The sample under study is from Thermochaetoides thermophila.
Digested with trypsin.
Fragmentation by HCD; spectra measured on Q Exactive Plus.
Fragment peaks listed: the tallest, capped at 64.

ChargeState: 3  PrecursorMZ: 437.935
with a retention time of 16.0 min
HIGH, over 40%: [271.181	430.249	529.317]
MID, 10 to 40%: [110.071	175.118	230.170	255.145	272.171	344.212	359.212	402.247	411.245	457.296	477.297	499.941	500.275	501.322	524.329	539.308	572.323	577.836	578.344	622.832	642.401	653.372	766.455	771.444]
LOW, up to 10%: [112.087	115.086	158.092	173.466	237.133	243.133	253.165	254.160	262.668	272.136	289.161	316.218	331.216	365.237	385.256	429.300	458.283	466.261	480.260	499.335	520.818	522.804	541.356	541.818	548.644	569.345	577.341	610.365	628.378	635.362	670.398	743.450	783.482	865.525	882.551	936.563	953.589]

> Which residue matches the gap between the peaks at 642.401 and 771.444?
The gap amounts to 129.043; the matching residue is glutamate (E) at residue mass 129.043.

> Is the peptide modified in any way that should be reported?
Yep: a TMT 6/10/11-plex tag on the N-terminus.

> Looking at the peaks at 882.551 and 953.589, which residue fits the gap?
The gap is 71.038, which matches alanine (A), residue mass 71.037.

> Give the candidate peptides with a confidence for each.
  (tmt)-EAVLEIRPR (confidence 0.99)

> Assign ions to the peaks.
[(112.087, "imm(R-NH3)"), (158.092, "y1-NH3"), (175.118, "y1"), (230.170, "intact tag"), (243.133, "LE internal"), (254.160, "y2-H2O"), (255.145, "y2-NH3"), (262.668, "y4-NH3++"), (271.181, "y4++"), (272.171, "y2"), (331.216, "a1"), (359.212, "b1"), (411.245, "y3-NH3"), (430.249, "b2"), (477.297, "y8++"), (501.322, "a3"), (520.818, "b7++"), (524.329, "y4-NH3"), (529.317, "b3"), (541.356, "y4"), (569.345, "b8++"), (642.401, "b4"), (653.372, "y5-NH3"), (670.398, "y5"), (743.450, "a5"), (766.455, "y6-NH3"), (771.444, "b5"), (783.482, "y6"), (865.525, "y7-NH3"), (882.551, "y7"), (936.563, "y8-NH3"), (953.589, "y8")]

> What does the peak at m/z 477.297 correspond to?
Peak at m/z 477.297, assigned y8++: the last 8 residues (AVLEIRPR), charge 2+.

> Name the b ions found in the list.
b1, b2, b3, b4, b5, b7 and b8.